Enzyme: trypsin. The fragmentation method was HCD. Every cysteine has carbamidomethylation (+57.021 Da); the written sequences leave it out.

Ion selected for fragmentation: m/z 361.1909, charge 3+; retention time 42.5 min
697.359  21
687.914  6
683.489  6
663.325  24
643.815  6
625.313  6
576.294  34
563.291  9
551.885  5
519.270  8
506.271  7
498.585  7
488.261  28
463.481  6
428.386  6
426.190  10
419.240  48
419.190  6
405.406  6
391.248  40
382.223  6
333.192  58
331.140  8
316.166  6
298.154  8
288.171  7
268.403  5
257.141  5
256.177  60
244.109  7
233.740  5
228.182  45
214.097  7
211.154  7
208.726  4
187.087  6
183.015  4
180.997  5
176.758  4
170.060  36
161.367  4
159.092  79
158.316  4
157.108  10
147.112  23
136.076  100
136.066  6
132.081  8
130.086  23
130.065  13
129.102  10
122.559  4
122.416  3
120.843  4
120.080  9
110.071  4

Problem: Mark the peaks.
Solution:
147.112	y1
333.192	y2
519.270	y3
576.294	y4
663.325	y5
256.177	b2
419.240	b3
506.271	b4
563.291	b5
129.102	y1-H2O
130.086	y1-NH3
316.166	y2-NH3
120.080	b2-NH3++
488.261	b4-H2O
228.182	a2
391.248	a3
244.109	GW internal
331.140	SGW internal
136.076	Imm-Y
159.092	Imm-W

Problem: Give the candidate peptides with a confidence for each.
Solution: RVYSGWWK (99%)

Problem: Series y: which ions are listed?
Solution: y1, y2, y3, y4 and y5.